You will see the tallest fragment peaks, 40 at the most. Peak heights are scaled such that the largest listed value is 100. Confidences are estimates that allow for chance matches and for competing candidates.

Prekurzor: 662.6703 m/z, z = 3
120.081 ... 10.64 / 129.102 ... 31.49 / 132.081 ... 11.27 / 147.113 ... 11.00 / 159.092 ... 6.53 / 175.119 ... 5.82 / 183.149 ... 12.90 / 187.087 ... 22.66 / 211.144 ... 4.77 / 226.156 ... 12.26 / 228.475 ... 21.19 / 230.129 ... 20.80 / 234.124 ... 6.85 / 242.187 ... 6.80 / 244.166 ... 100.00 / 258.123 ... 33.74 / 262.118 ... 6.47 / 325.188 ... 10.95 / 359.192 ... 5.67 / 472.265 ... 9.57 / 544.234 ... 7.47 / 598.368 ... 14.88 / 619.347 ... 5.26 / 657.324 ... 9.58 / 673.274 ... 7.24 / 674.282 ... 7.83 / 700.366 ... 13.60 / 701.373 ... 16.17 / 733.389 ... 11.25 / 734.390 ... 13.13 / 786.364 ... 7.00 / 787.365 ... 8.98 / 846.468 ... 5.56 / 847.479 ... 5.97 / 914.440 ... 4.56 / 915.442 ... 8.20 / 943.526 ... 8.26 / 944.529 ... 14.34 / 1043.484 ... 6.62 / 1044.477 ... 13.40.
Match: AWLKEGGGDEPLNFLDPK (confidence 0.99)
Modifications: none | Chemical formula: C91H136N22O28 | Mass error: -0.2 ppm | Matched intensity: 65% | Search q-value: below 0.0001 | Taxon: Homo sapiens | Residues whose order the peaks leave open: A1-W2, L3-D9, F14-L15
Explained peaks: 120.081 imm. F, 129.102 y1-H2O, 147.113 y1, 159.092 imm. W, 183.149 int. PL-CO, 211.144 int. PL, 226.156 y2-H2O, 230.129 a2, 234.124 int. NF-CO, 242.187 int. LK, 244.166 y2, 258.123 b2, 262.118 int. NF, 325.188 int. PLN, 359.192 y3, 472.265 y8++, 619.347 y5, 700.366 int. PLNFLD, 733.389 y6, 846.468 y7, 847.479 y7 iso1, 914.440 b9, 943.526 y8, 1043.484 b10

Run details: The sample was obtained from Homo sapiens. Sample conditions: strain: HEK-293T; material: nuclear extract; extract: mNeonGreen-Trap immunoprecipitation. The proteins were cleaved with trypsin. Instrument: Orbitrap Exploris 480; fragmentation: HCD.